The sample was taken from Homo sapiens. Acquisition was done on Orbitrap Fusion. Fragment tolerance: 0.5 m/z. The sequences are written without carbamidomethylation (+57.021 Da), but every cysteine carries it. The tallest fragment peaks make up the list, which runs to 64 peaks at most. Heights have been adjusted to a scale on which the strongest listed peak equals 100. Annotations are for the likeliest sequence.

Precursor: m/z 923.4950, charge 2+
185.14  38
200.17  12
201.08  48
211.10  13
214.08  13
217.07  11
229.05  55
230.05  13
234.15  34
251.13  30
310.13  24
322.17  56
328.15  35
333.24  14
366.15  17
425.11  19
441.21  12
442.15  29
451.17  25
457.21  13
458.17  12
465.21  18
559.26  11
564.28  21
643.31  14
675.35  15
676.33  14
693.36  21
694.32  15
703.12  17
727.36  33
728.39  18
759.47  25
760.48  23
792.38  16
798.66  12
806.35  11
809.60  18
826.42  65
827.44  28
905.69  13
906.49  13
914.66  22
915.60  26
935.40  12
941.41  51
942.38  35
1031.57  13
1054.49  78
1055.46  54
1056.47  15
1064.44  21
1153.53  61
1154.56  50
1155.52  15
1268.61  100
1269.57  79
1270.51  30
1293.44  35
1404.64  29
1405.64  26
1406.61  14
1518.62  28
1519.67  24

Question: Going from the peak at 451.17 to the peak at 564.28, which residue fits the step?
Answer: Observed 113.11, residue mass 113.08, matched to leucine or isoleucine (L/I).

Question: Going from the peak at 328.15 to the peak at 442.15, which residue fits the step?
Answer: gap=114.00; residue=asparagine (N); residue mass=114.04

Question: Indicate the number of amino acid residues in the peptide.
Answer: Its length is 15 residues.

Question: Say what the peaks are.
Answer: 185.14 = y1 +R[+10.0083] | 322.17 = y2 +H | 451.17 = y3 +E | 564.28 = y4 +I | 727.36 = y5 +Y | 826.42 = y6 +V | 941.41 = y7 +D | 1054.49 = y8 +L | 1153.53 = y9 +V | 1268.61 = y10 +D | 1404.64 = y11 +K[+8.0142] | 703.12 = y11(2+) | 1518.62 = y12 +N | 809.60 = y13(2+) +V | 229.05 = b2 +EV | 328.15 = b3 +V | 442.15 = b4 +N | 693.36 = b6 +K[+8.0142]D | 792.38 = b7 +V | 211.10 = b2-H2O | 310.13 = b3-H2O | 425.11 = b4-NH3 | 675.35 = b6-H2O | 201.08 = a2 | 914.66 = prec-H2O(2+) | 728.39 = y5 M+1 | 827.44 = y6 M+1 | 942.38 = y7 M+1 | 1055.46 = y8 M+1 | 1154.56 = y9 M+1 | 1269.57 = y10 M+1 | 1405.64 = y11 M+1 | 1519.67 = y12 M+1

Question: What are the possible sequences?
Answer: EVVNK[+8.0142]DVLDVYIEHR[+10.0083] (prob. 0.99)

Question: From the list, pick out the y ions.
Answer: y1, y2, y3, y4, y5, y6, y7, y8, y9, y10, y11, y12 and y13.

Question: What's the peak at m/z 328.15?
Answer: The peak at m/z 328.15 comes from b3, that is, the first 3 residues (EVV), charge 1+.

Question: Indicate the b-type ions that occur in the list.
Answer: b2, b3, b4, b6 and b7.

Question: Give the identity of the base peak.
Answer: m/z 1268.61 represents y10, namely the last 10 residues (DVLDVYIEHR), charge 1+.